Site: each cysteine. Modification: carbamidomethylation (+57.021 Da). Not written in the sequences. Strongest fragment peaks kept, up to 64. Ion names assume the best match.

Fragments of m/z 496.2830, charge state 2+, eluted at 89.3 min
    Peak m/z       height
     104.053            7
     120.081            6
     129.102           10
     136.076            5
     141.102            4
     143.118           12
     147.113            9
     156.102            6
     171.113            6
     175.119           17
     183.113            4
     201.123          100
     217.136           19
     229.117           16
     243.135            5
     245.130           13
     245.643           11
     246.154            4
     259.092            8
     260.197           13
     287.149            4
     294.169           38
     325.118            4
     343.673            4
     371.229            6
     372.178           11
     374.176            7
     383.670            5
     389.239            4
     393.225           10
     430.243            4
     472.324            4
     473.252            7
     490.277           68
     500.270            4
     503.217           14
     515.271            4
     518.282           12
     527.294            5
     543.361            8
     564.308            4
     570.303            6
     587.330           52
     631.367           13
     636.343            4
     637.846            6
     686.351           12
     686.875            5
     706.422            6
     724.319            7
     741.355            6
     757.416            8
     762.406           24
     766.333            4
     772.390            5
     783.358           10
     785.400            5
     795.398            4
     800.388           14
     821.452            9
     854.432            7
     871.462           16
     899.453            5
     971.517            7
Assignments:
- Y immonium, 136.076
- a_2, 143.118
- b_2, 171.113
- y_1, 175.119
- y_2, 246.154
- y_4, 472.324
- y_5, 543.361
- y_6, 706.422
- y_7, 821.452
Sequence: GLDYALIAR, 0.90
PTMs: none; Formula: C45H74N12O13; Error: +1.6 ppm; Explained intensity: 10%; Bond coverage: 6 of 8; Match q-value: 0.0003; Precursor neutral mass: 990.551 Da; Order taken from the database: G1-L2

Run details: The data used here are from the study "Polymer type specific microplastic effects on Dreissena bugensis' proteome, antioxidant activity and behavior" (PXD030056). Organism(s): Dreissena rostriformis bugensis. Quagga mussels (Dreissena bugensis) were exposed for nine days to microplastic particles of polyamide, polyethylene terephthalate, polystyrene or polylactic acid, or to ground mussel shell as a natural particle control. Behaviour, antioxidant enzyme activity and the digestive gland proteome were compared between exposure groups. The sample: material: digestive gland. The protease here was trypsin. Instrument = Q Exactive HF-X.